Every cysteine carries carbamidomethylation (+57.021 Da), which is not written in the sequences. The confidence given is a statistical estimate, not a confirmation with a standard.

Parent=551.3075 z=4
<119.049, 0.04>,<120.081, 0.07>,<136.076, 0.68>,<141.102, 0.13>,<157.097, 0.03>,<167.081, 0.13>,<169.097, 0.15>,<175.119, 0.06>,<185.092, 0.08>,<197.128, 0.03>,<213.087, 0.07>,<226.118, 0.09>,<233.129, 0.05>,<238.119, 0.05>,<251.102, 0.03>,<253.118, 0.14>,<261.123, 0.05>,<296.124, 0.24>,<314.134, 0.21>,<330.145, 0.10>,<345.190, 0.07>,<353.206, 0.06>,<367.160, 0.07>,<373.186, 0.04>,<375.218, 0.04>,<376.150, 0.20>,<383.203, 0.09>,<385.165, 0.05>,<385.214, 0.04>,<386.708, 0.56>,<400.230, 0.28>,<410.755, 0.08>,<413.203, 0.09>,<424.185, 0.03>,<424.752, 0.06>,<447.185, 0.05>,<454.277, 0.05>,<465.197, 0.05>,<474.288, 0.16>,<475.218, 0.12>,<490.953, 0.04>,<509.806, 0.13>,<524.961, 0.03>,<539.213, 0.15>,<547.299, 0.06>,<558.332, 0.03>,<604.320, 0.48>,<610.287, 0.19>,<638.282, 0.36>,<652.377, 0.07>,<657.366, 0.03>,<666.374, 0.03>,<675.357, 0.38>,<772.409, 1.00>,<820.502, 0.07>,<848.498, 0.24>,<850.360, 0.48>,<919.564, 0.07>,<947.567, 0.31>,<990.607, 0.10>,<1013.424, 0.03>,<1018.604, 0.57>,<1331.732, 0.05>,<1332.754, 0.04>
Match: SPLRPTPVVAPSEVPAGFPQR
Conf.: 99%
PTMs: none; Formula: C100H160N28O28; Explained intensity: 64%; Backbone bonds with an ion: 15 of 20; Species: Homo sapiens; Precursor neutral mass: 2201.201 Da; Stretches of unproven order: S1-P2, L3-R4, P5-T6, S12-E13, P19-Q20
Peak identities: 772.409 y7, 1018.604 b10, 386.708 y7^2, 604.320 y5, 675.357 y6, 947.567 b9, 400.230 y3, 296.124 internal PSE-H2O, 848.498 b8, 314.134 internal PSE, 474.288 b9^2, 169.097 internal AP, 509.806 b10^2, 141.102 internal AP-CO, 167.081 b2-H2O, 990.607 a10, 226.118 internal PQ, 413.203 internal PSEV, 383.203 y3-NH3, 185.092 b2, 652.377 b6, 120.081 F immonium, 820.502 a8, 547.299 y4, 424.752 b8^2, 175.119 y1, 1331.732 b13, 454.277 b4, 375.218 b7^2, 373.186 internal FPQ, 157.097 a2, 197.128 internal PV, 657.366 b13-H2O^2, 666.374 b13^2, 558.332 b11^2

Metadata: Sampled organism(s): Homo sapiens. enzyme=trypsin. Fragmentation mode: HCD.